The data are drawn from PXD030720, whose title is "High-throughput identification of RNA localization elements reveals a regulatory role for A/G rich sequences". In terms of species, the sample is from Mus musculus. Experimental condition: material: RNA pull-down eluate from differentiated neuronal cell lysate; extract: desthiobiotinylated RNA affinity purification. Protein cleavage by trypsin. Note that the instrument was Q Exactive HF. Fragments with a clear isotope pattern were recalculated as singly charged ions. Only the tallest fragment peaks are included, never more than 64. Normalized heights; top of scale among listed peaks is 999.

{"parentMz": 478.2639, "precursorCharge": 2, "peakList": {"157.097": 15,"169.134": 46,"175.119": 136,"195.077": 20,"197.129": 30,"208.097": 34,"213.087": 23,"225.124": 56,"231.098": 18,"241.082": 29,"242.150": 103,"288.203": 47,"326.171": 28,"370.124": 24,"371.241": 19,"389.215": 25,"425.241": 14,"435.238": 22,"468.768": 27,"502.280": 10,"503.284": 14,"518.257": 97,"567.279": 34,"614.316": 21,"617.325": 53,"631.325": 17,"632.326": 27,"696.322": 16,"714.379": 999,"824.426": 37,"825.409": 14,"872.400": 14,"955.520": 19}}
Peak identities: 714.38 (y6+) | 175.12 (y1+) | 242.15 (b2+) | 518.26 (y4+) | 225.12 (b2-NH3+) | 617.33 (y5+) | 169.13 (PV-CO internal) | 824.43 (y7-H2O+) | 197.13 (PV internal) | 326.17 (PVE internal) | 389.22 (y3+) | 955.52 (prec+) | 825.41 (y7-NH3+) | 425.24 (PVEV internal)
Candidate peptides:
#1 IQPVEVDR (high)
PTMs: none
Formula: C41H70N12O14
Protein match: Glycine dehydrogenase (decarboxylating), mitochondrial (Gldc, Q91W43)
Position in protein: 670-677
Observed mass: 954.513 Da